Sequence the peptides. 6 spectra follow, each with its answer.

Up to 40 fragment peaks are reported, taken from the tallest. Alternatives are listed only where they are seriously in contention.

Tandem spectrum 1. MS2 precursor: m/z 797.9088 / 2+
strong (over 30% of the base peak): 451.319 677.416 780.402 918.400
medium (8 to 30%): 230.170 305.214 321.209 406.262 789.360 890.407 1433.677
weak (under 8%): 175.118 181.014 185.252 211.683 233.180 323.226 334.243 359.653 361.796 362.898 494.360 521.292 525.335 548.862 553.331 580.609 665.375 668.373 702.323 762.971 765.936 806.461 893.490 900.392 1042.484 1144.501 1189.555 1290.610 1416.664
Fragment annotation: y1 +K[+304.2071] (451.319) | y3 +PE (677.416) | y4 +E (806.461) | y5 +S (893.490) | y6 +C[+45.9877] (1042.484) | y7 +F (1189.555) | b1 +[+304.2071]-T (406.262) | b2 +F (553.331) | b3 +C[+45.9877] (702.323) | b4 +S (789.360) | b5 +E (918.400) | b7 +PE (1144.501) | b5-H2O (900.392) | a2 (525.335) | a5 (890.407) | whole tag (305.214)
What it could be:
#1 [+304.2071]-TFC[+45.9877]SEPEK[+304.2071]	0.90

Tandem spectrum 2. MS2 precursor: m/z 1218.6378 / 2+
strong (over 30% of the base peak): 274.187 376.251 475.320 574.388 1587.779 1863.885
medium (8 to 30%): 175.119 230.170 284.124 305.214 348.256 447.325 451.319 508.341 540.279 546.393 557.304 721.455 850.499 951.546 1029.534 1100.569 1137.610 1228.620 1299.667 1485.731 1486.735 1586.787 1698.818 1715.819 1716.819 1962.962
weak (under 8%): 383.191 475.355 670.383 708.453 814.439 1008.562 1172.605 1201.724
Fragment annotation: y1 +R (175.119) | y2 +V (274.187) | y5 +PGE (557.304) | y6 +L (670.383) | y8 +GS (814.439) | y11 +SGA (1029.534) | y12 +A (1100.569) | y14 +GA (1228.620) | y15 +A (1299.667) | y17 +GE (1485.731) | y18 +T (1586.787) | y19 +E (1715.819) | b1 +(+304.21)-A (376.251) | b2 +V (475.320) | b3 +V (574.388) | b4 +F (721.455) | b5 +E (850.499) | b6 +T (951.546) | b7 +G (1008.562) | b8 +E (1137.610) | y5-NH3 (540.279) | a1 (348.256) | a2 (447.325) | a3 (546.393) | int. PGE (284.124) | int. PGEV (383.191) | whole tag (305.214)
What it could be:
#1 (+304.21)-AVVFETGEAGAASGAGSLPGEVR	0.99

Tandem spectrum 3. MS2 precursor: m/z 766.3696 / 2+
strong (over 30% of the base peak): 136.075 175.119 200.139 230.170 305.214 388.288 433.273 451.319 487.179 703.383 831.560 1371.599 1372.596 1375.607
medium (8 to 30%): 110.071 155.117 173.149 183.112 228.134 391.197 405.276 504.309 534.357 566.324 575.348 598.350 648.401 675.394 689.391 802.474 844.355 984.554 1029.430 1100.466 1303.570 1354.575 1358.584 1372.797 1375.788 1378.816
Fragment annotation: y1 +R (175.119) | y3 +C[+45.9877]Y (487.179) | b1 +[+304.2071]-Q (433.273) | b2 +A (504.309) | b3 +A (575.348) | b4 +N (689.391) | b5 +L (802.474) | a1 (405.276) | imm Y (136.075) | whole tag (305.214)
What it could be:
#1 [+304.2071]-QAANLQDC[+45.9877]YR	0.90

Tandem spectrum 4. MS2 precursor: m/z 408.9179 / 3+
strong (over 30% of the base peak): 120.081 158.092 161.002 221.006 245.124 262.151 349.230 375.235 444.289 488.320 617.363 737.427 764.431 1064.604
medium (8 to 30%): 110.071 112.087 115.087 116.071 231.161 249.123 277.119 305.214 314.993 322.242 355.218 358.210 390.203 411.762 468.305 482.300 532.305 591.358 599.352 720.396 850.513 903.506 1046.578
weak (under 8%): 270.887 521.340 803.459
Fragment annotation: y2 +SR (262.151) | y3 +L (375.235) | y4 +L (488.320) | y5 +E (617.363) | y6 +F (764.431) | b1^2+ +(+304.21)-R (231.161) | b3 +FE (737.427) | b4 +L (850.513) | b5^2+ +L (482.300) | y1-NH3 (158.092) | y2-NH3 (245.124) | y3-NH3 (358.210) | y5-H2O (599.352) | b2-NH3 (591.358) | b3-NH3 (720.396) | int. FE-CO (249.123) | int. FE (277.119) | int. FEL (390.203) | imm R-NH3 (112.087) | imm F (120.081) | whole tag (305.214)
What it could be:
#1 (+304.21)-RFELLSR	0.99

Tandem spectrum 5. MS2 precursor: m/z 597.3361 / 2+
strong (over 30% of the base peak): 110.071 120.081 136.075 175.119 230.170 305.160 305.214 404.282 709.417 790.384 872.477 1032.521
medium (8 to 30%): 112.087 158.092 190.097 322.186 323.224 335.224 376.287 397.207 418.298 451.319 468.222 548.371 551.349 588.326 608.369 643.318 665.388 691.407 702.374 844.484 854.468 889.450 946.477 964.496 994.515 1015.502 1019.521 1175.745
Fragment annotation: y1 +R (175.119) | y2 +F (322.186) | y5 +GTY (643.318) | y6 +F (790.384) | b1 +(+304.21)-V (404.282) | b2 +F (551.349) | b3 +G (608.369) | b4 +T (709.417) | b5 +Y (872.477) | y1-NH3 (158.092) | y2-NH3 (305.160) | y3-NH3 (468.222) | b4-H2O (691.407) | b5-H2O (854.468) | a1 (376.287) | a5 (844.484) | precursor-H2O^2+ (588.326) | imm R-NH3 (112.087) | imm F (120.081) | imm Y (136.075) | whole tag (305.214)
What it could be:
#1 (+304.21)-VFGTYFR	0.99

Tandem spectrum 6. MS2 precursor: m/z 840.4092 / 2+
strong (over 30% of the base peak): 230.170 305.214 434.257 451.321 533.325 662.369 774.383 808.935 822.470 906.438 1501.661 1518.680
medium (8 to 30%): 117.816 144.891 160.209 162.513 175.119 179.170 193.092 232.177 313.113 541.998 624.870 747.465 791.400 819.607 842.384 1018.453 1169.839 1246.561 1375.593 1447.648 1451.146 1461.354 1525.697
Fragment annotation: y1 +K[+304.2071] (451.321) | y4 +C[+45.9877]SS (774.383) | y6 +ED (1018.453) | y8 +VE (1246.561) | b1 +[+304.2071]-E (434.257) | b2 +V (533.325) | b3 +E (662.369) | b5 +ED (906.438) | whole tag (305.214)
What it could be:
#1 [+304.2071]-EVEEDC[+45.9877]SSK[+304.2071]	0.90

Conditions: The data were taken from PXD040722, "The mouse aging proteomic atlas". In terms of species, the sample is from Mus musculus. Digestion enzyme: trypsin. Spectra were acquired on Orbitrap Fusion Lumos.